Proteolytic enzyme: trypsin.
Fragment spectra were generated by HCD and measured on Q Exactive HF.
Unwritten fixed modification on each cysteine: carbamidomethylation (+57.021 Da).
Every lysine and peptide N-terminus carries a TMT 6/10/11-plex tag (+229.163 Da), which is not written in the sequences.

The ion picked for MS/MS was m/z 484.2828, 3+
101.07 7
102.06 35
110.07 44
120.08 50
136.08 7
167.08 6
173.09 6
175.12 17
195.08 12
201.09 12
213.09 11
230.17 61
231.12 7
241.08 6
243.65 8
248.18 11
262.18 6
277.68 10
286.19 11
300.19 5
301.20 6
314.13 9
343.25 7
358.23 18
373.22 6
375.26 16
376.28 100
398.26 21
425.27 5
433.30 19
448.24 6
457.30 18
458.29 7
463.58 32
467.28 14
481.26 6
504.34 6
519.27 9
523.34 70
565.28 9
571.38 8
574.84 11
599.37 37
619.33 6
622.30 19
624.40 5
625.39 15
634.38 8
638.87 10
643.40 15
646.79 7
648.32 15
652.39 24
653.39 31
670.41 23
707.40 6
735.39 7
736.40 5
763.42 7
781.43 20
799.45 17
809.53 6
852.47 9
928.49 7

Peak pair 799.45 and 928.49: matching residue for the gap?
The gap is 129.04, which matches glutamate (E), residue mass 129.04.

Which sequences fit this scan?
- QQIAEEFK: 0.99

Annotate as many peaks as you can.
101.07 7 imm Q
102.06 35 imm E
110.07 44 unassigned
120.08 50 imm F
136.08 7 unassigned
167.08 6 unassigned
173.09 6 int. AE-CO
175.12 17 unassigned
195.08 12 unassigned
201.09 12 int. AE
213.09 11 unassigned
230.17 61 cleaved tag
231.12 7 unassigned
241.08 6 unassigned
243.65 8 unassigned
248.18 11 unassigned
262.18 6 y2²⁺
277.68 10 unassigned
286.19 11 unassigned
300.19 5 unassigned
301.20 6 unassigned
314.13 9 unassigned
343.25 7 unassigned
358.23 18 b1
373.22 6 unassigned
375.26 16 unassigned
376.28 100 y1
398.26 21 unassigned
425.27 5 unassigned
433.30 19 unassigned
448.24 6 unassigned
457.30 18 unassigned
458.29 7 a2
463.58 32 unassigned
467.28 14 unassigned
481.26 6 unassigned
504.34 6 unassigned
519.27 9 unassigned
523.34 70 y2
565.28 9 unassigned
571.38 8 a3
574.84 11 unassigned
599.37 37 b3
619.33 6 unassigned
622.30 19 unassigned
624.40 5 unassigned
625.39 15 unassigned
634.38 8 y3-H2O
638.87 10 unassigned
643.40 15 unassigned
646.79 7 unassigned
648.32 15 unassigned
652.39 24 y3
653.39 31 b4-NH3
670.41 23 b4
707.40 6 unassigned
735.39 7 unassigned
736.40 5 unassigned
763.42 7 y4-H2O
781.43 20 y4
799.45 17 b5
809.53 6 unassigned
852.47 9 y5
928.49 7 b6

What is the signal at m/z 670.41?
That's b4 at m/z 670.41, in other words the first 4 residues (QQIA), charge 1+.

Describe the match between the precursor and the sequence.
With a calculated m/z of 484.2817, the error comes to +2.2 ppm.